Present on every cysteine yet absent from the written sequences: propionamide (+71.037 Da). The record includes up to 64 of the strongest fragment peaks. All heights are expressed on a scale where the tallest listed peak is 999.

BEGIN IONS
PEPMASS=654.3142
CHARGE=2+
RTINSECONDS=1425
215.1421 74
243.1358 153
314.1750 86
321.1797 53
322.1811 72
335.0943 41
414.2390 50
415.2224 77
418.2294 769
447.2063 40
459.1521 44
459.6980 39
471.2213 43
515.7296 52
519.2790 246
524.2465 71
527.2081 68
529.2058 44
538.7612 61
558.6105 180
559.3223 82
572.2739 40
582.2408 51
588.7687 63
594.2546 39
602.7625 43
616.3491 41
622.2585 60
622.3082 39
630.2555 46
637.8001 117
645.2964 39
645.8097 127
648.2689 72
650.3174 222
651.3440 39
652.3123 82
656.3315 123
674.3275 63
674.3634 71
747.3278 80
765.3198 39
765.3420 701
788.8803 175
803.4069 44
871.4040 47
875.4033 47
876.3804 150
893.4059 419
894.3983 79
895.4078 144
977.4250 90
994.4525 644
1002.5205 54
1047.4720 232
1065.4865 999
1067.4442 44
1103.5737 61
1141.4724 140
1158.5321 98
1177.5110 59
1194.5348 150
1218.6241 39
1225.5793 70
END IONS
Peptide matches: {"LEATQDMTPSSK": "99%"}
Theoretical neutral mass: 1306.6075 Da
Precursor mass error: +4.9 ppm
Backbone bonds with an ion: 9 of 11
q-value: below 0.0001
Protein: Microtubule-associated protein 2 (MAP2, P11137)
Protein positions: 1072-1083
Organism: Homo sapiens
Observed mass: 1306.614 Da
Residues whose order the peaks leave open: S10-K12
Peak identities: [(1065.4865, "y10"), (418.2294, "y4"), (765.3420, "y7"), (994.4525, "y9"), (893.4059, "y8"), (519.2790, "y5"), (1047.4720, "y10-H2O"), (650.3174, "y6"), (243.1358, "b2"), (1194.5348, "y11"), (876.3804, "y8-NH3"), (645.8097, "p-NH3^2"), (977.4250, "y9-NH3"), (314.1750, "b3"), (747.3278, "y7-H2O"), (415.2224, "b4"), (215.1421, "a2"), (524.2465, "y10-H2O^2"), (588.7687, "y11-H2O^2"), (1177.5110, "y11-NH3"), (321.1797, "y3"), (875.4033, "y8-H2O"), (447.2063, "y8^2"), (645.2964, "p-H2O^2")]

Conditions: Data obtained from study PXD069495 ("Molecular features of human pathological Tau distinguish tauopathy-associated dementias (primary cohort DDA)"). Sampled organism(s): Homo sapiens. Conditions of this sample: material: cerebral cortex; clinical group: Alzheimer disease; extract: sarkosyl-insoluble fraction. Enzymatic digestion was performed using trypsin. MS/MS acquired on timsTOF Pro.